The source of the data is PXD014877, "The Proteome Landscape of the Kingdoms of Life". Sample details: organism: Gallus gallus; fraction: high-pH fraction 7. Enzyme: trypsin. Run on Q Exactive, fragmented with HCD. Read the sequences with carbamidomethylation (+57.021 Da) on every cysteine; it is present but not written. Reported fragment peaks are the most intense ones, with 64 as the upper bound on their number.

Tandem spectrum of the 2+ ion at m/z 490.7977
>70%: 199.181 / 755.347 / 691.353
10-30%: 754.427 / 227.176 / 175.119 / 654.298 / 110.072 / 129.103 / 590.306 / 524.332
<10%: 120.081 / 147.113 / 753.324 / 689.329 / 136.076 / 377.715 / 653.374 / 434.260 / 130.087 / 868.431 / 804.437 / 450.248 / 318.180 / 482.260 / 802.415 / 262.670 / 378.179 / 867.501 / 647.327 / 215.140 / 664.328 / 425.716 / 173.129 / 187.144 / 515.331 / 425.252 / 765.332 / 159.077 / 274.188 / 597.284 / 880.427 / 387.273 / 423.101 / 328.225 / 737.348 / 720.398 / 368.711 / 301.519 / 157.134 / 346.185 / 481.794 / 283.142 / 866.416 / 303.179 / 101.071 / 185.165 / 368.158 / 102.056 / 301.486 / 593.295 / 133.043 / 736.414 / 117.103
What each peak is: 102.056 Imm-E, 110.072 Imm-H, 175.119 y1, 187.144 LT-CO internal, 199.181 a2, 215.140 LT internal, 227.176 b2, 262.670 y4++, 274.188 y2, 328.225 b3, 368.158 TEH internal, 368.711 y6-H2O++, 377.715 y6++, 387.273 y3, 425.252 y7-H2O++, 434.260 y7++, 481.794 precursor-H2O++, 524.332 y4, 653.374 y5, 736.414 y6-H2O, 754.427 y6, 867.501 y7
Call: LLTEHLVR
Match probability: 70%
Next best: ILTEHLVR (30%)
The sequence fits with Ile and with Leu.